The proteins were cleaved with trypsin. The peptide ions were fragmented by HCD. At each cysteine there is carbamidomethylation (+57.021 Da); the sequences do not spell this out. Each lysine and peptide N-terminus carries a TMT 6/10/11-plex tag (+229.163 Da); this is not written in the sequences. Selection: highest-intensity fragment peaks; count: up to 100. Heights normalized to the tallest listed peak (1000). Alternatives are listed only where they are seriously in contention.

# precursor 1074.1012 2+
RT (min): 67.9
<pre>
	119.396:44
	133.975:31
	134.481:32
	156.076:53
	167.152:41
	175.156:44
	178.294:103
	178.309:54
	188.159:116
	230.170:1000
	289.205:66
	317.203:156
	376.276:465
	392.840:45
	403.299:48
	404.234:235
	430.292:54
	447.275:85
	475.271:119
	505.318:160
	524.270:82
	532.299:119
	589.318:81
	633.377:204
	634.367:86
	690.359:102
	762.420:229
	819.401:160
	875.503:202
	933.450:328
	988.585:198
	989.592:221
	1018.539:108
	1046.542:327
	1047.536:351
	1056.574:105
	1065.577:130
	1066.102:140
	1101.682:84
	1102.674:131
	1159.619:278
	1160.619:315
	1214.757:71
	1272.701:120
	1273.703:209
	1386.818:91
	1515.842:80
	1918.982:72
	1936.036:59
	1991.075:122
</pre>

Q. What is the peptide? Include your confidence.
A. SSAGGTENLILLEQEK
Estimated probability: 0.99

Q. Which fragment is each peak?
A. whole tag at 230.17; a1 at 289.21; b1 at 317.20; y1 at 376.28; b2 at 404.23; a3 at 447.28; b3 at 475.27; y2 at 505.32; b4 at 532.30; b5 at 589.32; y3 at 633.38; b6 at 690.36; y4 at 762.42; b7 at 819.40; y5 at 875.50; b8 at 933.45; y6 at 988.59; y6 M+1 at 989.59; a9 at 1018.54; b9 at 1046.54; precursor-NH3^2+ at 1065.58; y7 at 1101.68; b10 at 1159.62; b10 M+1 at 1160.62; y8 at 1214.76; b11 at 1272.70

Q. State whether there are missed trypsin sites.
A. No, none.

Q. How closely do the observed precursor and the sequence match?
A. Taking 1074.1016 as the calculated m/z, the error equals -0.4 ppm.

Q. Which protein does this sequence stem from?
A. Beta-adducin (Add2, Q9QYB8, Mus musculus), residues 321 to 336.

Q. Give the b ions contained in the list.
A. b1, b2, b3, b4, b5, b6, b7, b8, b9, b10 and b11.